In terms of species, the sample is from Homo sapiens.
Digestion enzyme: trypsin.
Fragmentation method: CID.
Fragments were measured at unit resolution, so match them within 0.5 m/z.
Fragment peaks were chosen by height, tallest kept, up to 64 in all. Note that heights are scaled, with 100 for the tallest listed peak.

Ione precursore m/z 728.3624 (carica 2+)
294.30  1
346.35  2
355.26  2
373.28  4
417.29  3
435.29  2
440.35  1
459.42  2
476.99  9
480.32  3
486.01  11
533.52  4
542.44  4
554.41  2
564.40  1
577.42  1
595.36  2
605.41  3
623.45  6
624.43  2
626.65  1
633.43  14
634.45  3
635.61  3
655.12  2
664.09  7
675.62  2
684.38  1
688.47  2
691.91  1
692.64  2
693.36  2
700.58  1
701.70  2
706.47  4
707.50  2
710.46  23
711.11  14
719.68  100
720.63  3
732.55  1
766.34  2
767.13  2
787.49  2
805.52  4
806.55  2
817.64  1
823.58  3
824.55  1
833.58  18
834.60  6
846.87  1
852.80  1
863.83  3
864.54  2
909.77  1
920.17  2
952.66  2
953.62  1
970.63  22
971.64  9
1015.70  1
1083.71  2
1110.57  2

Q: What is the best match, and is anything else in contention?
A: EGWIHTVC[Propionamide]INGR
How sure: 90%
Alternative assignments: none found

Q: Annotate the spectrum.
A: 373.28 [b3], 417.29 [y7++], 459.42 [y4], 476.99 [y8-H2O++], 486.01 [y8++], 542.44 [y9++], 605.41 [b5-H2O], 623.45 [b5], 624.43 [b5 iso1], 633.43 [y5], 634.45 [y5 iso1], 664.09 [y11++], 706.47 [b6-H2O], 707.50 [b6-H2O iso1], 719.68 [parent-H2O++], 805.52 [b7-H2O], 806.55 [b7-H2O iso1], 823.58 [b7], 824.55 [b7 iso1], 833.58 [y7], 834.60 [y7 iso1], 952.66 [y8-H2O], 970.63 [y8], 971.64 [y8 iso1]

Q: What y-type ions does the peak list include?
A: y4, y5, y7, y8, y9 and y11.

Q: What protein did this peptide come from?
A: Complement factor H (CFH, P08603), residues 785 to 796.